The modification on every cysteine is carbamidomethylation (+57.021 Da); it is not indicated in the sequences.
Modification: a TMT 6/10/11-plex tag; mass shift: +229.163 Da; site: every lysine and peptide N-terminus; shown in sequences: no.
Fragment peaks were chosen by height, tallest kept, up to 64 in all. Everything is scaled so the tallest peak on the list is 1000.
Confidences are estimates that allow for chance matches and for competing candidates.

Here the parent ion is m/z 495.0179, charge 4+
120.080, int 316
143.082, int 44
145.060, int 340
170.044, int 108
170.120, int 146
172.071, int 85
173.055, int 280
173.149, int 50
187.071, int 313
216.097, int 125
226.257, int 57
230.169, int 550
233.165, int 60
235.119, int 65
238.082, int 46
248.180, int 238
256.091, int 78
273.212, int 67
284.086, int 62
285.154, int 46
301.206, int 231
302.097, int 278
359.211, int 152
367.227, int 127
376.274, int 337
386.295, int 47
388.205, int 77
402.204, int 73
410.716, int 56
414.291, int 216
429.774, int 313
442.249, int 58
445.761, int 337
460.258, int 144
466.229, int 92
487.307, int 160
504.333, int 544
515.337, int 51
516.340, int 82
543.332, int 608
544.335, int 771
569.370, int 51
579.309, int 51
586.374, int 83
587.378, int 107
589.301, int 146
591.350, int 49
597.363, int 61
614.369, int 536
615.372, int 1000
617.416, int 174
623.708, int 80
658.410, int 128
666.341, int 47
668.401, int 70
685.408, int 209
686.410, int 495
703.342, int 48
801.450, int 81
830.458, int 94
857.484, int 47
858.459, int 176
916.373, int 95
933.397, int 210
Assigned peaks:
* 230.169 = tag ion
* 359.211 = b1
* 376.274 = y1
* 442.249 = b2-H2O
* 460.258 = b2
* 487.307 = y2-NH3
* 504.333 = y2
* 589.301 = b3
* 617.416 = y3
* 703.342 = b4
* 916.373 = b6-NH3
* 933.397 = b6
Match: ETENDDLTNVIQK 0.99
Molecular formula: C78[13C]8H143N19[15N]2O31
Monoisotopic mass: 1976.0468 Da
Mass error: -2.2 ppm
Intensity explained: 22%
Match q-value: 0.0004
Taxon: Homo sapiens
Neutral mass: 1976.042 Da
Stretches of unproven order: L7-V10

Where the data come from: The sample under study is from Homo sapiens. Cell pellets lysed in SDT buffer, FASP trypsin digestion, TMT 6-plex labelling, high-pH reverse-phase fractionation, nanoLC C18 separation, Orbitrap data-dependent top10 HCD acquisition in positive mode. Recorded for this sample: strain: SaOS-2; material: osteosarcoma cells; tmt mix: MST4 overexpression and empty vector control, three replicates each. Proteins were digested with trypsin. Run on Orbitrap Fusion, fragmented with HCD.